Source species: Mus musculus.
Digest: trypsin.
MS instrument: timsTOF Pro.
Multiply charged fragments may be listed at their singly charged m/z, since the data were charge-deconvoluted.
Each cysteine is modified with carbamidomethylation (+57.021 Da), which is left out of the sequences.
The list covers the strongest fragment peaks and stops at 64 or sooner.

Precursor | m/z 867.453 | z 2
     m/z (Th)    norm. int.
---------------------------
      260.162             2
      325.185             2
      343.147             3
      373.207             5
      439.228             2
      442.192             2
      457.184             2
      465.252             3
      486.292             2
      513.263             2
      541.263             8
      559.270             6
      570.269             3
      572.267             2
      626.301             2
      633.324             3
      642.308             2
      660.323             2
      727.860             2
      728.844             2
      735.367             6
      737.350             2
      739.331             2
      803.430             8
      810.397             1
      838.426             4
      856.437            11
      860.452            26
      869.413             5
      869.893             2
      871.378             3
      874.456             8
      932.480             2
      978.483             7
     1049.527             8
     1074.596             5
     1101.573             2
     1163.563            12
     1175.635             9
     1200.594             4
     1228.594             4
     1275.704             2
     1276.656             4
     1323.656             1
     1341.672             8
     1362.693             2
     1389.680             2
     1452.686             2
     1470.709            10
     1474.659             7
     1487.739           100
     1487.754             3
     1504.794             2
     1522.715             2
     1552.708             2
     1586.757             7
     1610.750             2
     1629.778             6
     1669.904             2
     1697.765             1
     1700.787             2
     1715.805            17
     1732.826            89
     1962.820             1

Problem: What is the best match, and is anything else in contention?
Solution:
1. SAAETVTK[+86.0368]GGIM[+15.9949]LPEK	90%

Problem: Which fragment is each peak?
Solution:
373.21: y3
442.19: b5-H2O
486.29: y4
541.26: b6-H2O
559.27: b6
633.32: y5
642.31: b7-H2O
660.32: b7
803.43: y7
856.44: b8-H2O
860.45: y8
874.46: b8
1074.60: y9
1101.57: b11
1175.64: y10
1487.75: y13-NH3
1504.79: y13

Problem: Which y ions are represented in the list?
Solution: y3, y4, y5, y7, y8, y9, y10 and y13.

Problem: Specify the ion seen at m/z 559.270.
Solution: Ion b6 is the peak at m/z 559.270: the first 6 residues (SAAETV), charge 1+.